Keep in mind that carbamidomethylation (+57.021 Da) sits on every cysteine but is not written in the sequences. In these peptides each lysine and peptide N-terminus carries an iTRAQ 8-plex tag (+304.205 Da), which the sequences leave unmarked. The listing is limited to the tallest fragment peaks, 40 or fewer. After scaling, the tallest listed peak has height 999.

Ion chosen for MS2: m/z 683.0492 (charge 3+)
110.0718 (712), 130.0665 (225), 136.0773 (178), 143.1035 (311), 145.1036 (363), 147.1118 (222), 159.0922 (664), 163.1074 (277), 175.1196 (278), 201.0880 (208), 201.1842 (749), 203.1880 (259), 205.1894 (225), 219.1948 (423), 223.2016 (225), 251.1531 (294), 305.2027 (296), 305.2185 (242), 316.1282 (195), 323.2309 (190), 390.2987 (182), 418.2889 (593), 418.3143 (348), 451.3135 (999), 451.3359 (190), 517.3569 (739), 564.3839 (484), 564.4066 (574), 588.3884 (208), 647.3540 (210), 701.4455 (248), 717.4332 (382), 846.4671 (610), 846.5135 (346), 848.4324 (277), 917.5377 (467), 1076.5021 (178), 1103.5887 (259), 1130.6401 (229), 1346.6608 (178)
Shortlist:
#1 IVAEEAWENHLK (confidence 99%)
Formula: C79[13C]14H147N23[15N]2O26 | Calculated mass: 2046.1359 Da | Error: -5.0 ppm | Intensity explained: 51% | Bonds covered: 10 of 11 | Source protein: Ubiquitin carboxyl-terminal hydrolase (USP15, A0ABI7XK19) | Protein positions: 446-457 | Protein's organism: Felis catus | Observed mass: 2046.126 Da
Fragment annotation:
110.0718 712 H immonium
130.0665 225 none
136.0773 178 none
143.1035 311 none
145.1036 363 none
147.1118 222 none
159.0922 664 W immonium
163.1074 277 none
175.1196 278 none
201.0880 208 none
201.1842 749 none
203.1880 259 none
205.1894 225 none
219.1948 423 none
223.2016 225 none
251.1531 294 none
305.2027 296 none
305.2185 242 none
316.1282 195 WE internal
323.2309 190 none
390.2987 182 a1
418.2889 593 b1
418.3143 348 none
451.3135 999 y1
451.3359 190 none
517.3569 739 b2
564.3839 484 none
564.4066 574 y2
588.3884 208 b3
647.3540 210 none
701.4455 248 y3
717.4332 382 b4
846.4671 610 b5
846.5135 346 none
848.4324 277 none
917.5377 467 b6
1076.5021 178 none
1103.5887 259 b7
1130.6401 229 y6
1346.6608 178 b9

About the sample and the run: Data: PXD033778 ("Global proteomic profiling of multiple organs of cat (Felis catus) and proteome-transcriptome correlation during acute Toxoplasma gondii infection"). Sampled organism(s): Felis catus. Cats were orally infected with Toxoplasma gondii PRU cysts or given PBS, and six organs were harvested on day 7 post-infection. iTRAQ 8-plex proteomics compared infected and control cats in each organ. The sample: time: 7 days post-infection. Protease used: trypsin. Acquisition was done on TripleTOF 5600.